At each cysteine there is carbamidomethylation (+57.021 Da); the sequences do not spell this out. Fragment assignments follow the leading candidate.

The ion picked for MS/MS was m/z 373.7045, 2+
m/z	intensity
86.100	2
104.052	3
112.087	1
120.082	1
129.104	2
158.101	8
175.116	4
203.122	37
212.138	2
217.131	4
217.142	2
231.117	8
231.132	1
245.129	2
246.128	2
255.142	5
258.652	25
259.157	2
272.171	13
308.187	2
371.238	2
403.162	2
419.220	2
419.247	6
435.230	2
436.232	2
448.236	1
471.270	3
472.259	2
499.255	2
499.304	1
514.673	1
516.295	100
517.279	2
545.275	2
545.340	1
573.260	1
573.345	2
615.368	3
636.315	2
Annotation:
  516.295 y5
  203.122 a2
  258.652 y5^2
  231.117 b2
  175.116 y1
  615.368 y6
  104.052 M immonium
  308.187 y6^2
  112.087 R-NH3 immonium
Matches: {"MVRAGGR": "35%"}
Precursor neutral mass: 745.394 Da

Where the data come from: Taxon: Homo sapiens. Recorded for this sample: material: induced pluripotent stem cells; strain: 32R1-P32. Protease for the digest: trypsin. Which instrument? TripleTOF 5600.